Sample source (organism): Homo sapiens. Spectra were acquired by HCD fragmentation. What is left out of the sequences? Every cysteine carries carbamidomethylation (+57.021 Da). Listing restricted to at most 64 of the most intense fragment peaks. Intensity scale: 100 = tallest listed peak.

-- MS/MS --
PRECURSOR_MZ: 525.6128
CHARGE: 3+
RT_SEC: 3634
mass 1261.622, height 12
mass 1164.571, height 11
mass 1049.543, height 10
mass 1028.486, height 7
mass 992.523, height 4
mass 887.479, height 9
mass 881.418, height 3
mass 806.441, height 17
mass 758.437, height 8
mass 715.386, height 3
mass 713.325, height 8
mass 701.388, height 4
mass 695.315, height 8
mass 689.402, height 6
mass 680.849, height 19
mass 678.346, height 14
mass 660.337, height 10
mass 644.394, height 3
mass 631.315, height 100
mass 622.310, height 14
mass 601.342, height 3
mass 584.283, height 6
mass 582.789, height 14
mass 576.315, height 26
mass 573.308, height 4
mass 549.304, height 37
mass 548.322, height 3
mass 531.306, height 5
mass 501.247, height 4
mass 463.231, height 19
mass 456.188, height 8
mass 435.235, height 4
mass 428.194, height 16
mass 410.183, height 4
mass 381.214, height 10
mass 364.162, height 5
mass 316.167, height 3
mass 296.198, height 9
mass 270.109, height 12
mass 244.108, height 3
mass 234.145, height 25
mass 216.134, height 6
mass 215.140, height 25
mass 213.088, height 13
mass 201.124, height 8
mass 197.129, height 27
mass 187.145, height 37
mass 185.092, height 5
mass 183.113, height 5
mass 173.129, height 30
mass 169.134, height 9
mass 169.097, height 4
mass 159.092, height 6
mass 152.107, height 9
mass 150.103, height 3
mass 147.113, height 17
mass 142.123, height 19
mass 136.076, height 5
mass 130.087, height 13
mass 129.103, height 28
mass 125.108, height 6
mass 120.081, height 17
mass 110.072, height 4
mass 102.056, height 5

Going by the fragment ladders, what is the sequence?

Precursor m/z 525.6128, charge 3+, neutral mass 1573.817 Da.

y ions: C-terminus first, starting mass water plus a proton (19.018):
y1 147.113: +128.095 = K
y2 234.145: +87.032 = S
y3 381.214: +147.069 = F
y5 549.304: +168.090 = a gap consistent with A + P
y6 678.346: +129.042 = E
y7 806.441: +128.095 = K
y8 992.523: +186.082 = W
y9 1049.543: +57.020 = G
y10 1164.571: +115.028 = D
y11 1261.622: +97.051 = P
The gap from the last y ion to the whole peptide (MH+) is 313.20, which corresponds to an open gap

What the steps support is [gap 313.20]PDGWKE[gap 168.090]FSK; they leave the rest open.

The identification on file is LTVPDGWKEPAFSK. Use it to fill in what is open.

LTV accounts for the 313.20 gap (calc. 313.200).
PA accounts for the 168.090 gap (calc. 168.090).
Its calculated mass is 1573.814 Da, and the precursor gives 1573.817.

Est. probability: 99%
Assigned peaks:
- 102.056: imm E
- 120.081: imm F
- 129.103: y1-H2O
- 130.087: y1-NH3
- 147.113: y1
- 159.092: imm W
- 169.097: internal-PA
- 173.129: internal-TV-CO
- 183.113: internal-TV-H2O
- 185.092: internal-PD-CO
- 187.145: a2
- 197.129: b2-H2O
- 201.124: internal-TV
- 213.088: internal-PD
- 215.140: b2
- 216.134: y2-H2O
- 234.145: y2
- 244.108: internal-GW
- 270.109: internal-PDG
- 296.198: b3-H2O
- 316.167: internal-PAF
- 381.214: y3
- 456.188: internal-PDGW
- 501.247: internal-GWKE
- 549.304: y5
- 582.789: y10²⁺
- 584.283: internal-PDGWK
- 622.310: y11-H2O²⁺
- 631.315: y11²⁺
- 660.337: y6-H2O
- 678.346: y6
- 680.849: y12²⁺
- 713.325: internal-PDGWKE
- 806.441: y7
- 992.523: y8
- 1049.543: y9
- 1164.571: y10
- 1261.622: y11